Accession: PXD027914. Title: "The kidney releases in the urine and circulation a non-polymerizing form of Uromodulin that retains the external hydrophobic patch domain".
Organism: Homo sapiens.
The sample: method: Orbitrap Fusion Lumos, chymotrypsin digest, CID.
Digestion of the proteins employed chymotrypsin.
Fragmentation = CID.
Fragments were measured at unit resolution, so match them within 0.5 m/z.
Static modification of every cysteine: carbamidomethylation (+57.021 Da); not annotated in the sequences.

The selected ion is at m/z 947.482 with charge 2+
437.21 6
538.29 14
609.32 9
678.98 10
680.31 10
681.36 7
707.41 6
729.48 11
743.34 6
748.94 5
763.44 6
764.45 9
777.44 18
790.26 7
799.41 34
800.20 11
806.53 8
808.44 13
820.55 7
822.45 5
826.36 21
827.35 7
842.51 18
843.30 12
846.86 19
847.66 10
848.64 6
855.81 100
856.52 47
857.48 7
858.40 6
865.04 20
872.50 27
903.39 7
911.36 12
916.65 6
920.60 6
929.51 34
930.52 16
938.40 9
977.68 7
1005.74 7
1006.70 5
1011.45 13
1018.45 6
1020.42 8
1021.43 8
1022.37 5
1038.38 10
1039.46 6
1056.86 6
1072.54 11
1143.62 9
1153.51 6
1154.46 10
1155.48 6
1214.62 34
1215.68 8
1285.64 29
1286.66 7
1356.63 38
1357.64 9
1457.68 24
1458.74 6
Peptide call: VVEVDESGTRAAAATGTIF
Probability correct: 0.99
Next best: none
Modified residues: none; Calculated monoisotopic mass: 1892.9480 Da; Backbone bonds with an ion: 8 of 18; Species: Homo sapiens; Precursor neutral mass: 1892.949 Da; Order taken from the database: V1-R10, G16-T17
Ion assignments:
437.21 6 y4
538.29 14 y5
609.32 9 y6
678.98 10 b14(2+)
680.31 10 y7
681.36 7 unknown
707.41 6 unknown
729.48 11 b15(2+)
743.34 6 unknown
748.94 5 unknown
763.44 6 unknown
764.45 9 unknown
777.44 18 unknown
790.26 7 unknown
799.41 34 b17-18(2+)
800.20 11 unknown
806.53 8 unknown
808.44 13 b17(2+)
820.55 7 unknown
822.45 5 y9
826.36 21 unknown
827.35 7 unknown
842.51 18 unknown
843.30 12 unknown
846.86 19 unknown
847.66 10 unknown
848.64 6 unknown
855.81 100 unknown
856.52 47 unknown
857.48 7 unknown
858.40 6 unknown
865.04 20 b18(2+)
872.50 27 unknown
903.39 7 unknown
911.36 12 unknown
916.65 6 unknown
920.60 6 unknown
929.51 34 unknown
930.52 16 unknown
938.40 9 precursor-18(2+)
977.68 7 unknown
1005.74 7 unknown
1006.70 5 unknown
1011.45 13 unknown
1018.45 6 unknown
1020.42 8 unknown
1021.43 8 unknown
1022.37 5 unknown
1038.38 10 unknown
1039.46 6 unknown
1056.86 6 unknown
1072.54 11 b10
1143.62 9 b11
1153.51 6 unknown
1154.46 10 unknown
1155.48 6 unknown
1214.62 34 b12
1215.68 8 b12+i
1285.64 29 b13
1286.66 7 b13+i
1356.63 38 b14
1357.64 9 b14+i
1457.68 24 b15
1458.74 6 b15+i